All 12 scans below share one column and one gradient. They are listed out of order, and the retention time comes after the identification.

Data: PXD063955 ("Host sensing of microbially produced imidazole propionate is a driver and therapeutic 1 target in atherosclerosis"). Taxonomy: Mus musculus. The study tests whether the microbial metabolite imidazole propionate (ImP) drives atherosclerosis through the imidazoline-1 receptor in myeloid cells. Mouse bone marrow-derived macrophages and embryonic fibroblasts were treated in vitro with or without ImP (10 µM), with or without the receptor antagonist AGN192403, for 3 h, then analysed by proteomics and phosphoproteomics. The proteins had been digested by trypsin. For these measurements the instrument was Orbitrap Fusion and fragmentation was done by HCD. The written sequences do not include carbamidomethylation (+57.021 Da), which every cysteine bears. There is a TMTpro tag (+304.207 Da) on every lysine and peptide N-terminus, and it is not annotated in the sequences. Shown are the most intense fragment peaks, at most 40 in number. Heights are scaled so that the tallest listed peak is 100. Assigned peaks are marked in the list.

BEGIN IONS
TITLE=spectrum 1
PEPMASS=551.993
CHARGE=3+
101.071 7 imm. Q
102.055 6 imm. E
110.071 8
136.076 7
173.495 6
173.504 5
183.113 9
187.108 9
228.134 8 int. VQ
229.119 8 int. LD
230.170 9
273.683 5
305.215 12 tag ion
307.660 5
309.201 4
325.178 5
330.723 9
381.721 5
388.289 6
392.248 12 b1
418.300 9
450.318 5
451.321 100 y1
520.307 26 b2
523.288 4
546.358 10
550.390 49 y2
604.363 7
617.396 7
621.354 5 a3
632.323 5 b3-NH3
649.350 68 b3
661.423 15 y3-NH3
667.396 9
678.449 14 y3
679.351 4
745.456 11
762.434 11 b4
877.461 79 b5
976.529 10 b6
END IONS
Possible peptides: {"SQELDVQVK": 0.99}
tR = 97.8 min

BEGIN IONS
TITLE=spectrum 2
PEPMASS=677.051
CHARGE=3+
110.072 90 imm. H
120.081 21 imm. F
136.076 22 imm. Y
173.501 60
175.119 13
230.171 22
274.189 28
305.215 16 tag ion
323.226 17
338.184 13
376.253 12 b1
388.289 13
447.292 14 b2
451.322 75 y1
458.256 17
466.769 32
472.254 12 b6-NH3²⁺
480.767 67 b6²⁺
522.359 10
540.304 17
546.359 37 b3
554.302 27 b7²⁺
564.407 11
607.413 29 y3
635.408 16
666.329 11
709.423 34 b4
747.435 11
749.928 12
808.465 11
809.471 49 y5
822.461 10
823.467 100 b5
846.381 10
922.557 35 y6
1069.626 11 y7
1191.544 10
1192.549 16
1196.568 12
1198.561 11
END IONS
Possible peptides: {"AAVYNHFISDGVK": 0.99}
tR = 118.7 min

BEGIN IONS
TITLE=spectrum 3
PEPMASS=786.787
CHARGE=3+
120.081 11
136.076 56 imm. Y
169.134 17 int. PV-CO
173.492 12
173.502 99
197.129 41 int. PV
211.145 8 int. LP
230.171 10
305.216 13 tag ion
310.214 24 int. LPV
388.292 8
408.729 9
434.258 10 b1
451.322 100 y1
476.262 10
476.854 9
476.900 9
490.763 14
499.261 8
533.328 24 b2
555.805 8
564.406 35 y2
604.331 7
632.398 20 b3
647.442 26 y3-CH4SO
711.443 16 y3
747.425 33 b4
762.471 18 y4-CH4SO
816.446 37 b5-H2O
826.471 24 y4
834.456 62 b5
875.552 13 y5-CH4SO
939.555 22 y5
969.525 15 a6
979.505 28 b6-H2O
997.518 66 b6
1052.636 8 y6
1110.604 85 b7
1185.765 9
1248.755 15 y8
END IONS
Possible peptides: {"EVVDSYLPVILDM[Oxidation]IK": 0.99}
tR = 326.2 min

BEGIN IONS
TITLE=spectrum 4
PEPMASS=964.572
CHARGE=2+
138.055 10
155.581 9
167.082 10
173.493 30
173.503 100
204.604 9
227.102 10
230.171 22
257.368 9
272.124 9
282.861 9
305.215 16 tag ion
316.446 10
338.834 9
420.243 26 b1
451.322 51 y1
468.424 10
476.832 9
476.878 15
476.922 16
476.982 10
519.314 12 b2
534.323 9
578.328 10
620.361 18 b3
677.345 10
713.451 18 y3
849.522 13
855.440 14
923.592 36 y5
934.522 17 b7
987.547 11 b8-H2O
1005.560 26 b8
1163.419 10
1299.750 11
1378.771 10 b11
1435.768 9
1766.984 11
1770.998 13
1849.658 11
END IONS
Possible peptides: {"DVTIGGSAPIYVK": 0.99}
tR = 170.5 min

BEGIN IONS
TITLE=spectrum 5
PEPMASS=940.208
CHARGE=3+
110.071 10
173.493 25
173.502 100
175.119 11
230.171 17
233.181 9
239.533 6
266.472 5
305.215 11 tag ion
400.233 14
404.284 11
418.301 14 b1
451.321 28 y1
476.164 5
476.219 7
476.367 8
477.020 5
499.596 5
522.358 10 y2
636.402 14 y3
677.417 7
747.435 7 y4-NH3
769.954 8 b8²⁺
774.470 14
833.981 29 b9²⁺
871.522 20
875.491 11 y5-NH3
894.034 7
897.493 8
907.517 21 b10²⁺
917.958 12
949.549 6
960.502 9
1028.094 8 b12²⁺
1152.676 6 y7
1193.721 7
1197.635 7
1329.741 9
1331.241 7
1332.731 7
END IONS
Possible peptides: {"LTEDKETLQFLQQNAK": 0.99}
tR = 187.7 min

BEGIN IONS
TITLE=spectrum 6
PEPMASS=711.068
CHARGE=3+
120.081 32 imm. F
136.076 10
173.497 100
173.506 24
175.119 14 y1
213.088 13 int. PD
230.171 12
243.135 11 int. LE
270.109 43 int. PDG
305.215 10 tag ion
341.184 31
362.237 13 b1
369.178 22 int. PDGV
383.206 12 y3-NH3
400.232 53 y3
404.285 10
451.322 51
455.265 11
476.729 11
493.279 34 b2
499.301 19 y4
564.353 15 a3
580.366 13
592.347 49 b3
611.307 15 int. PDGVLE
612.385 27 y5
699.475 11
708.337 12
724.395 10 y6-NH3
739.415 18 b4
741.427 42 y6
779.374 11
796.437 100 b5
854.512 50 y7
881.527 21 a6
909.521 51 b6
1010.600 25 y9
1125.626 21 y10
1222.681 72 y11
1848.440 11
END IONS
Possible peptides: {"GMVFGIPDGVLELVPQR": 0.99}
tR = 323.7 min

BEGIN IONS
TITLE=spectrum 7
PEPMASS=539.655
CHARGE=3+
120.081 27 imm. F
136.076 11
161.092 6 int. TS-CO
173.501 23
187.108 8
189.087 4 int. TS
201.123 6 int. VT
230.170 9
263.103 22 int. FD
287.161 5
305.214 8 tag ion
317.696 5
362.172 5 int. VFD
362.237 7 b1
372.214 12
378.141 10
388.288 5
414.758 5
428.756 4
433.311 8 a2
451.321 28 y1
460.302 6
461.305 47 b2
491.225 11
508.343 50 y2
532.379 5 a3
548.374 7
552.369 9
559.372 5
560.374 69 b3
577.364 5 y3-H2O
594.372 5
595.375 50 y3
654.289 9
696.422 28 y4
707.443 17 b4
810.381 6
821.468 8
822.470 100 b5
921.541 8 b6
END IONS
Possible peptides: {"GVVFDVTSGK": 0.99}
tR = 150.1 min

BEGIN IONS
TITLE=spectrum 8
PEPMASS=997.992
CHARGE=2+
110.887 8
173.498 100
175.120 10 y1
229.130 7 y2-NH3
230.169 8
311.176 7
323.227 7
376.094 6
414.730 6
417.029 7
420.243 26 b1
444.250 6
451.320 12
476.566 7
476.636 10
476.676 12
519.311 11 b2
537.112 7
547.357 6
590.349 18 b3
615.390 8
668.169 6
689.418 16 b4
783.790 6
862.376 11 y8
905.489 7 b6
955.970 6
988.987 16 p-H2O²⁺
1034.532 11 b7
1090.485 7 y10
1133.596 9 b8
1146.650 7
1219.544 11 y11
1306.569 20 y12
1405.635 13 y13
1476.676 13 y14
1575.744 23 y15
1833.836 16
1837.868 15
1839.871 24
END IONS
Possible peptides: {"DVAVSEEVGQAACEAR": 0.99}
tR = 95.7 min

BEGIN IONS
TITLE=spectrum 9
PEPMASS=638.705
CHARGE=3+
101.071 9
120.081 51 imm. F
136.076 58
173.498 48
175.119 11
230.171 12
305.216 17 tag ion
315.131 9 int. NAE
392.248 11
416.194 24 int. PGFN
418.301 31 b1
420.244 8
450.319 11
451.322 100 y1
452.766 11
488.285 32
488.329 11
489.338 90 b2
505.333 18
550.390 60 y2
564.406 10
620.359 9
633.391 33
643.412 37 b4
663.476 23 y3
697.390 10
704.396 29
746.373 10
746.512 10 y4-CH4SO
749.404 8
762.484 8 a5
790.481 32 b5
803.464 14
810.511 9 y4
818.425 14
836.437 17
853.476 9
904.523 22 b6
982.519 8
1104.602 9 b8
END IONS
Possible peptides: {"LAPGFNAEM[Oxidation]IVK": 0.99}
tR = 185.7 min

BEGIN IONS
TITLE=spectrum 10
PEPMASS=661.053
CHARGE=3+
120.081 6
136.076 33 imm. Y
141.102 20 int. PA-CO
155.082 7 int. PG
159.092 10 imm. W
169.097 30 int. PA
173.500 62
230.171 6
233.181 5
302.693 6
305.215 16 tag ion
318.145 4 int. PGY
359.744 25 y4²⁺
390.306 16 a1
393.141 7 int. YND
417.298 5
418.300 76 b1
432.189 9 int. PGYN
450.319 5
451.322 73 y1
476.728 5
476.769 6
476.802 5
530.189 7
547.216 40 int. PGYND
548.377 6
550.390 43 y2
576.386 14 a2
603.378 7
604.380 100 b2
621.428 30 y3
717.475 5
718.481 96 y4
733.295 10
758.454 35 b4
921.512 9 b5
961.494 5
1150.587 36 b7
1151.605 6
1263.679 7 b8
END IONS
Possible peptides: {"IWPGYNDLPAVK": 0.99}
tR = 235.8 min

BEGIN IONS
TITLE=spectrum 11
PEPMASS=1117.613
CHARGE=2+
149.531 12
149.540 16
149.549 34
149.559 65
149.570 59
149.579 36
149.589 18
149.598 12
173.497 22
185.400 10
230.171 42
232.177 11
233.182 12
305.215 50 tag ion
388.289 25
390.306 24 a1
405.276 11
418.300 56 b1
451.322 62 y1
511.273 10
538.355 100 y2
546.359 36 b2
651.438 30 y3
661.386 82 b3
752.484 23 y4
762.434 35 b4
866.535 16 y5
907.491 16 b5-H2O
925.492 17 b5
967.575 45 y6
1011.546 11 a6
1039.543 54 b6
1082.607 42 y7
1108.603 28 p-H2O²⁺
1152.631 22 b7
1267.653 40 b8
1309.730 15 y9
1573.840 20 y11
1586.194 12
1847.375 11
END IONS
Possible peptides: {"LQDTYNLDTNTISK": 0.99}
tR = 159.2 min

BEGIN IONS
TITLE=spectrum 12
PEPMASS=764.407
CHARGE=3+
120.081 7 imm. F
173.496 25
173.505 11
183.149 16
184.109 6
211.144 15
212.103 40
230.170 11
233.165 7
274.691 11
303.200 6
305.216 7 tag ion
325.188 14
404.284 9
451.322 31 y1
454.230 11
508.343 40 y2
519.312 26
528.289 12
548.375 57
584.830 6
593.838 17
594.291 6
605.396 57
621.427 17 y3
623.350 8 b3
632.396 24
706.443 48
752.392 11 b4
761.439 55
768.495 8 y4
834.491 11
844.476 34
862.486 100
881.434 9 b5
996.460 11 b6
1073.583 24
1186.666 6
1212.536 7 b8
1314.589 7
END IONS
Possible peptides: {"GFNEEDTDTPLFIGK": 0.99}
Likely interfering peptide: VDIETPNLEGTLTGPK (3+, m/z 764.77): b2 519.312, y2 548.375, y3 605.396, b3 632.396, y4 706.443, b4 761.439, b5 862.486, b7 1073.583, b8 1186.666
tR = 219.4 min